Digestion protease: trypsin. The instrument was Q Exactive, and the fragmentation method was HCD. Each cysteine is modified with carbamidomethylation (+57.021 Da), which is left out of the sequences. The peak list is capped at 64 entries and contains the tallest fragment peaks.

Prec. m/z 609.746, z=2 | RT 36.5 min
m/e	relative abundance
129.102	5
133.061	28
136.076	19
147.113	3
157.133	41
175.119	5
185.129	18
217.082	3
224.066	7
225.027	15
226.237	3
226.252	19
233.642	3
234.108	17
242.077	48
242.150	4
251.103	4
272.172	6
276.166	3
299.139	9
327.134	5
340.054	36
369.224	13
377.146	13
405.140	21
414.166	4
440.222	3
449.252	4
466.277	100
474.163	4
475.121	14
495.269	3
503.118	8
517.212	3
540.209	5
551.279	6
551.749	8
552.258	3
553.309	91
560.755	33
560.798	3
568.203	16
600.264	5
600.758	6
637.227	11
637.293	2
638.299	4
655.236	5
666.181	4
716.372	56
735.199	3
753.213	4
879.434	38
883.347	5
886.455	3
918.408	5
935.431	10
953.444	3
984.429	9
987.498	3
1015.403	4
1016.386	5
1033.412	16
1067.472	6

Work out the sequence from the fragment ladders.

Given a precursor m/z of 609.746 and a charge of 2+, the neutral mass equals 1217.477 Da.

Start at 19.018 (water plus a proton) and follow the y series from the C-terminus:
y1 175.119: +156.101 = R
y2 272.172: +97.053 = P
y3 369.224: +97.052 = P
y4 466.277: +97.053 = P
y5 553.309: +87.032 = S
y6 716.372: +163.063 = Y
y7 879.434: +163.062 = Y
Intact peptide (MH+) less the final y ion: 339.05 = a stretch of undetermined residues

Starting from a proton (1.007), the b series reads from the N-terminus:
b? 225.027: +224.020 = a stretch of undetermined residues
b? 340.054: +115.027 = D
b? 503.118: +163.064 = Y
b? 666.181: +163.063 = Y
b? 753.213: +87.032 = S

That gives {224.020}DYYSPPPR; these steps do not settle the rest.

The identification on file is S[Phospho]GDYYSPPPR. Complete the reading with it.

224.020 = S[Phospho]G (calculated 224.020)
Calculated mass 1217.475 Da; observed 1217.477 Da.

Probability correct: 0.99
Marked peaks:
| m/z | ion |
|---|---|
| 466.277 | y4 |
| 553.309 | y5 |
| 716.372 | y6 |
| 242.077 | b3-H3PO4 |
| 879.434 | y7 |
| 340.054 | b3 |
| 560.755 | precursor-H3PO4(2+) |
| 405.140 | b4-H3PO4 |
| 136.076 | immonium Y |
| 568.203 | b5-H3PO4 |
| 225.027 | b2 |
| 475.121 | a4 |
| 369.224 | y3 |
| 299.139 | internal YY-CO |
| 503.118 | b4 |
| 272.172 | y2 |
| 655.236 | b6-H3PO4 |
| 327.134 | internal YY |
| 175.119 | y1 |
| 753.213 | b6 |
| 449.252 | y4-NH3 |
| 666.181 | b5 |
| 414.166 | internal YYS |
| 251.103 | internal YS |
| 735.199 | b6-H2O |
| 440.222 | y7(2+) |